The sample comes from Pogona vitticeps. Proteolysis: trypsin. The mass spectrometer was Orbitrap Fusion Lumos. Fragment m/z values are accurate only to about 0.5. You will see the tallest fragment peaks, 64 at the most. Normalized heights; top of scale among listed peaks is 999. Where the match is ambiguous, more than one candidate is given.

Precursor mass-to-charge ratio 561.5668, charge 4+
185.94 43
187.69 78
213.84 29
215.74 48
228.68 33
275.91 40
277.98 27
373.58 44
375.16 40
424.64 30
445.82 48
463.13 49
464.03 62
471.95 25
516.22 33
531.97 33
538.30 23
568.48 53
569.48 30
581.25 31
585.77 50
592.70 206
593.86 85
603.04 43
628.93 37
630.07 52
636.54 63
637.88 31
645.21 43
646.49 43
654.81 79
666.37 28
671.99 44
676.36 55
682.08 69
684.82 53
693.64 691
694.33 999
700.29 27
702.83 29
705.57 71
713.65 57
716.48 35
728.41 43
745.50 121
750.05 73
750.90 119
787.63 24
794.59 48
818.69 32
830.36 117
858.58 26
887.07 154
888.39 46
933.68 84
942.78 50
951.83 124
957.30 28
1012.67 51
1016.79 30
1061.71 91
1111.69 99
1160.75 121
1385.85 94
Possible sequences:
* VLEENC[Carbamidomethyl]IPQVKDIIFAVKK, probability 99%
Mods: carbamidomethylation on C6
Chemical formula: C102H171N25O29S
Monoisotopic mass: 2242.2395 Da
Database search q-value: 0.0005
Organism: Pogona vitticeps
Neutral mass: 2242.238 Da
Ion assignments:
* 592.70 = y5+
* 705.57 = y6+ +I
* 818.69 = y7+ +I
* 933.68 = y8+ +D
* 1061.71 = y9+ +K
* 1160.75 = y10+ +V
* 581.25 = y10++
* 645.21 = y11++ +Q
* 1385.85 = y12+ +P
* 693.64 = y12++
* 750.05 = y13++ +I
* 830.36 = y14++ +C[Carbamidomethyl]
* 887.07 = y15++ +N
* 951.83 = y16++ +E
* 745.50 = b6+
* 858.58 = b7+ +I
* 713.65 = b12++
* 728.41 = b6-NH3+
* 593.86 = y5+ M+1